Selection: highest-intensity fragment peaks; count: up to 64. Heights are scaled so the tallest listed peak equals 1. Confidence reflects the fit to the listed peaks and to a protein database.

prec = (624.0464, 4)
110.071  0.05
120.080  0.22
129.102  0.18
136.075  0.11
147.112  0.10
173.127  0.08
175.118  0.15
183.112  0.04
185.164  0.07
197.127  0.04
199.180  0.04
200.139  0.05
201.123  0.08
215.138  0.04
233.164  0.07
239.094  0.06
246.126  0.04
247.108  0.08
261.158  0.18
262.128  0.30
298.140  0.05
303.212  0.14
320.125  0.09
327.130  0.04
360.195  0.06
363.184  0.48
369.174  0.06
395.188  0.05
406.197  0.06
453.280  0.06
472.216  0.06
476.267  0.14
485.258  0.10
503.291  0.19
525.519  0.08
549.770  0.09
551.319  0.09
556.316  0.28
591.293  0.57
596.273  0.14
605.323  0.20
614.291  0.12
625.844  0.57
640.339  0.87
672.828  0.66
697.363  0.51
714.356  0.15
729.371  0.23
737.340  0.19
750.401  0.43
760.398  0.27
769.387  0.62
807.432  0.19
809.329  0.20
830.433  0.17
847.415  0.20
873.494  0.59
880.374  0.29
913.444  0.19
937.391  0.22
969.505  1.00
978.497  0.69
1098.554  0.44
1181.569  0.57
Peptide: DGFVM(+15.99)GEGAGVLVM(+15.99)ESLEHAEKR
Match probability: 0.99
Other candidates: none close
Modified residues: oxidation on M5 and oxidation on M14
Calculated monoisotopic mass: 2492.1676 Da
Precursor error: -4.4 ppm
Share of listed intensity explained: 39%
Protein: 3-oxoacyl-[acyl-carrier-protein] synthase (PPAR00522_LOCUS16765, A0A7S0V9B0)
Observed mass: 2492.156 Da
Fragment annotation:
110.071  0.05 <imm H>
120.080  0.22 <imm F>
129.102  0.18 <unassigned>
136.075  0.11 <unassigned>
147.112  0.10 <unassigned>
173.127  0.08 <unassigned>
175.118  0.15 <y1>
183.112  0.04 <unassigned>
185.164  0.07 <unassigned>
197.127  0.04 <unassigned>
199.180  0.04 <unassigned>
200.139  0.05 <unassigned>
201.123  0.08 <unassigned>
215.138  0.04 <unassigned>
233.164  0.07 <unassigned>
239.094  0.06 <unassigned>
246.126  0.04 <unassigned>
247.108  0.08 <unassigned>
261.158  0.18 <unassigned>
262.128  0.30 <unassigned>
298.140  0.05 <unassigned>
303.212  0.14 <y2>
320.125  0.09 <b3>
327.130  0.04 <unassigned>
360.195  0.06 <int LVM(+15.99)>
363.184  0.48 <unassigned>
369.174  0.06 <unassigned>
395.188  0.05 <unassigned>
406.197  0.06 <unassigned>
453.280  0.06 <unassigned>
472.216  0.06 <unassigned>
476.267  0.14 <unassigned>
485.258  0.10 <y8^2+>
503.291  0.19 <y4>
525.519  0.08 <unassigned>
549.770  0.09 <y9^2+>
551.319  0.09 <unassigned>
556.316  0.28 <unassigned>
591.293  0.57 <unassigned>
596.273  0.14 <unassigned>
605.323  0.20 <unassigned>
614.291  0.12 <y10-18^2+>
625.844  0.57 <unassigned>
640.339  0.87 <y5>
672.828  0.66 <y11^2+>
697.363  0.51 <unassigned>
714.356  0.15 <unassigned>
729.371  0.23 <y12^2+>
737.340  0.19 <unassigned>
750.401  0.43 <unassigned>
760.398  0.27 <unassigned>
769.387  0.62 <y6>
807.432  0.19 <y14^2+>
809.329  0.20 <b8>
830.433  0.17 <unassigned>
847.415  0.20 <unassigned>
873.494  0.59 <unassigned>
880.374  0.29 <unassigned>
913.444  0.19 <unassigned>
937.391  0.22 <b10>
969.505  1.00 <y8>
978.497  0.69 <unassigned>
1098.554  0.44 <y9>
1181.569  0.57 <unassigned>

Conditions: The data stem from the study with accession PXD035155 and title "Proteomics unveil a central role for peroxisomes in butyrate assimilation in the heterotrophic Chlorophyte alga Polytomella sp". The sample was obtained from Polytomella sp. SAG 198.80. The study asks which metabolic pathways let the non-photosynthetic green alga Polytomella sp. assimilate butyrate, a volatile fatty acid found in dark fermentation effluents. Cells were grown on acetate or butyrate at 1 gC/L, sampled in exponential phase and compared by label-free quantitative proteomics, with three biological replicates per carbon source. Sample details: strain: SAG 198.80; material: cells; medium: HAP medium with acetate (1 gC/L); time: exponential growth phase. Digestion of the proteins employed trypsin. Acquired on Q Exactive HF.